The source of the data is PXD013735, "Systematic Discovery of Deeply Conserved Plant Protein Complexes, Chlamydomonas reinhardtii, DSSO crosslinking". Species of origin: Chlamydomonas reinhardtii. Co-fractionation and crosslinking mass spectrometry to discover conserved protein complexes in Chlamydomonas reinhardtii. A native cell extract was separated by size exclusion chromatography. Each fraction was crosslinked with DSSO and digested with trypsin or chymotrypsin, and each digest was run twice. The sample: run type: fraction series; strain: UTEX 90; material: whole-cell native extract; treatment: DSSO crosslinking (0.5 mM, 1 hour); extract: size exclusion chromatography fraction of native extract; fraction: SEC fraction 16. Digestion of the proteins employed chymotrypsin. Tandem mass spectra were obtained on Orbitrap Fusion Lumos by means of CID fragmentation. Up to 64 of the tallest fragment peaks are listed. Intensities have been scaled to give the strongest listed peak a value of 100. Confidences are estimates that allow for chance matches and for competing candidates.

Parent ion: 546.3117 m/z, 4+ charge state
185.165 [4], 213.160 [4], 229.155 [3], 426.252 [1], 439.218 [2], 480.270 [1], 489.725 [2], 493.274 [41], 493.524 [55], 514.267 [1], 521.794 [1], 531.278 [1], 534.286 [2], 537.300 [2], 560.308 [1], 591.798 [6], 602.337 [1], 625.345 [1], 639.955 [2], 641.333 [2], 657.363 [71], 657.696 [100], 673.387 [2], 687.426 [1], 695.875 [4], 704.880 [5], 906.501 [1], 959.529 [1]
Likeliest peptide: VLPGELAKHAVSEGTKAVTKF
Certainty: weak, 60%
Fragment matches:
- 185.165: a2
- 213.160: b2
- 426.252: y8(2+)
- 493.274: y19(4+)
- 493.524: y19(4+) isotope
- 534.286: y10(2+)
- 657.363: y19(3+)
- 657.696: y19(3+) isotope